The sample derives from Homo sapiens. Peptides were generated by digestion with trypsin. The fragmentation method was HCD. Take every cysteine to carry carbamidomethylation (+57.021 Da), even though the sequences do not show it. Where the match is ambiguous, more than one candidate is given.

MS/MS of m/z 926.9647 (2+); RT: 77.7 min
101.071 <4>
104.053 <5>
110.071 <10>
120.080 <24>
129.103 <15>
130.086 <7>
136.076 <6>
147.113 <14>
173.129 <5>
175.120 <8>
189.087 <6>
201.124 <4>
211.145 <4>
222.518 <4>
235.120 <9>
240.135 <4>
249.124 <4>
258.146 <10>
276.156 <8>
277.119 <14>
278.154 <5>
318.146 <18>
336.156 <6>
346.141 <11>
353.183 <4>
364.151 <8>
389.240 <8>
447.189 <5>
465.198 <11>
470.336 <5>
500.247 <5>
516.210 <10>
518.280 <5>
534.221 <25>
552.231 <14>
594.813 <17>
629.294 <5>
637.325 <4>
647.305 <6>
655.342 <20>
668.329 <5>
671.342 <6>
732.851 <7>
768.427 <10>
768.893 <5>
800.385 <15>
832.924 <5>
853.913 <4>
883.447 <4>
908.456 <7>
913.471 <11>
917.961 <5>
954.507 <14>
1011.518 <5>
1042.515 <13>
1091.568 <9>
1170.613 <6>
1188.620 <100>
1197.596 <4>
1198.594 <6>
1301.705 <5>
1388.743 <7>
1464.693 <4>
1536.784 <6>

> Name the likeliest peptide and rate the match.
STFESIPHWIHEIEK
Assignment confidence: 99%

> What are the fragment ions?
immonium H: 110.071
immonium F: 120.080
y1-H2O: 129.103
y1-NH3: 130.086
y1: 147.113
internal SI-CO: 173.129
b2: 189.087
internal SI: 201.124
internal IP: 211.145
internal PH: 235.120
internal TF: 249.124
y2-H2O: 258.146
y2: 276.156
internal FE: 277.119
b3-H2O: 318.146
b3: 336.156
internal FES-H2O: 346.141
internal FES: 364.151
y3: 389.240
b4-H2O: 447.189
b4: 465.198
y4: 518.280
b5-H2O: 534.221
b5: 552.231
y9++: 594.813
b6-H2O: 647.305
y5: 655.342
b11++: 668.329
internal PHWIH: 671.342
b12++: 732.851
y6: 768.427
internal PHWIHE: 800.385
y13++: 832.924
b14++: 853.913
y14++: 883.447
p-H2O++: 917.961
y7: 954.507
y8: 1091.568
y9-H2O: 1170.613
y9: 1188.620
b10: 1198.594
y10: 1301.705
y11: 1388.743
b12: 1464.693

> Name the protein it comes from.
Ras-related protein Rab-19 (RAB19, A4D1S5), residues 103 to 117.

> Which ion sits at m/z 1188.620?
At m/z 1188.620: y9, corresponding to the last 9 residues (PHWIHEIEK), charge 1+.

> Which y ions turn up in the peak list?
y1, y2, y3, y4, y5, y6, y7, y8, y9, y10, y11, y13 and y14.

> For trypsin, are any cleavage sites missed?
Zero.